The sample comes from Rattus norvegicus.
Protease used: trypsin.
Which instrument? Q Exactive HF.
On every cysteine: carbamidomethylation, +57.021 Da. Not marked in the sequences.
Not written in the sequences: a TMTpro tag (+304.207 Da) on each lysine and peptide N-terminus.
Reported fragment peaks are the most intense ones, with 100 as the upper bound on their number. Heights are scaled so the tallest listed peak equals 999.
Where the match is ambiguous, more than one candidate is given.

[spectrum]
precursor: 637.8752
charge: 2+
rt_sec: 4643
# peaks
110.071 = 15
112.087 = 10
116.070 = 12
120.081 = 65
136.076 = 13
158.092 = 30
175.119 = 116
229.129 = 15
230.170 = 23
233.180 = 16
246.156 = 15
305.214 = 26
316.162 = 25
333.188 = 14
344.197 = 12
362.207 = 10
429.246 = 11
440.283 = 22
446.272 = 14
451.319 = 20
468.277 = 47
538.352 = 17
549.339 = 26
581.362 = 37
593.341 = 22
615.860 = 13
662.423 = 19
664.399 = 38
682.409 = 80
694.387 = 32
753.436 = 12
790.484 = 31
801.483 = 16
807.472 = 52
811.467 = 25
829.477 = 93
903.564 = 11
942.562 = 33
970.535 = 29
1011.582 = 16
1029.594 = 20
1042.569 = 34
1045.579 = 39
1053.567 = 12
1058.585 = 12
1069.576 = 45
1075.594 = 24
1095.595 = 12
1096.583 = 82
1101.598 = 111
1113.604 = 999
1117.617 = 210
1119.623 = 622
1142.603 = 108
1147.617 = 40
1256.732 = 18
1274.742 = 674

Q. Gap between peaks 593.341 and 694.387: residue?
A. The observed gap, 101.046, agrees with the residue mass of threonine (T), 101.048.

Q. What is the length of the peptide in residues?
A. The peptide has 8 residues.

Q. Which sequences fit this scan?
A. YLTFLSAR
Match confidence: secure, 99%

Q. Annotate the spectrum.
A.
* 175.119 = y1+
* 246.156 = y2+
* 333.188 = y3+
* 446.272 = y4+
* 593.341 = y5+
* 694.387 = y6+
* 807.472 = y7+
* 468.277 = b1+
* 581.362 = b2+
* 682.409 = b3+
* 829.477 = b4+
* 942.562 = b5+
* 1029.594 = b6+
* 158.092 = y1-NH3+
* 229.129 = y2-NH3+
* 316.162 = y3-NH3+
* 429.246 = y4-NH3+
* 664.399 = b3-H2O+
* 811.467 = b4-H2O+
* 1011.582 = b6-H2O+
* 440.283 = a1+
* 801.483 = a4+
* 1274.742 = p+
* 112.087 = Imm-R-NH3
* 120.081 = Imm-F
* 136.076 = Imm-Y
* 305.214 = whole tag